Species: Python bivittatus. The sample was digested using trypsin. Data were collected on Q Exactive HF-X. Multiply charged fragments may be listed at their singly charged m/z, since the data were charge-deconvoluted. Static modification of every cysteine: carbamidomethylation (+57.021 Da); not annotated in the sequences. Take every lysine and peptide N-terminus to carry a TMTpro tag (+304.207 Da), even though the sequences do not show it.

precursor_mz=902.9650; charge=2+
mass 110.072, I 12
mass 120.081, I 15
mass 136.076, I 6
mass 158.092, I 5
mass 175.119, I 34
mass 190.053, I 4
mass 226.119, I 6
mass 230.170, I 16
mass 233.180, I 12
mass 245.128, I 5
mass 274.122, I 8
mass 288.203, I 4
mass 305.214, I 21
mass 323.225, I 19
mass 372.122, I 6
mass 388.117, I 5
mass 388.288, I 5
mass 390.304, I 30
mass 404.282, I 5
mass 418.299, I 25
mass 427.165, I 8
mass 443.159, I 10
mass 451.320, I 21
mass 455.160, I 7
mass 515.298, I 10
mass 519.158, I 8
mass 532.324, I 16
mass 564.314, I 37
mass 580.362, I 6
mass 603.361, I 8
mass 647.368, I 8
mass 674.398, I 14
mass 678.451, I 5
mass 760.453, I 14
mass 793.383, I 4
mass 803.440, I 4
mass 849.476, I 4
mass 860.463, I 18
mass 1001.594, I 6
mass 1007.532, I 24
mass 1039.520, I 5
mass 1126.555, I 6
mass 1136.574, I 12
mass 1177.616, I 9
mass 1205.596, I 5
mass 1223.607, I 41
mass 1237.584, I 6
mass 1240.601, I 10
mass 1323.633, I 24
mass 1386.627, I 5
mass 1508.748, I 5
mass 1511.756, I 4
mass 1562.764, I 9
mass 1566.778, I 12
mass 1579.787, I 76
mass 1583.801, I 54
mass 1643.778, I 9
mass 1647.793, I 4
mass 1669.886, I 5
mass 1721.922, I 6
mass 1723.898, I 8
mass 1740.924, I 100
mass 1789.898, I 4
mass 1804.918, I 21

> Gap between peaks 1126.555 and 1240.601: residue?
Observed 114.046, residue mass 114.043, matched to asparagine (N).

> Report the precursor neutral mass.
1803.915 Da [(m/z − 1.00728) × 2].

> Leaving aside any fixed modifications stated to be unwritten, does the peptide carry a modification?
Yes, it bears oxidation on M2.

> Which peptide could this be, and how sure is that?
IM[+15.9949]NSFVNDIFER (almost certain)

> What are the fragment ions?
y1	175.119
y4	564.314
y6	793.383
y8	1039.520
y9	1126.555
y10	1240.601
b1	418.299
y1-17	158.092
y11-64	1323.633
b5-64	849.476
b8-64	1177.616
b8-18	1223.607
a1	390.304
parent	1804.918
Imm-F	120.081
cleaved tag	305.214

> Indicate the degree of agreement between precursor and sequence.
Calculation gives m/z 902.9648, hence an error of +0.2 ppm.

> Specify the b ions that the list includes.
b1.

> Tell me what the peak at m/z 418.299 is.
At m/z 418.299 the ion is b1, which denotes the first residue (I), charge 1+.

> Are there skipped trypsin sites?
No, none.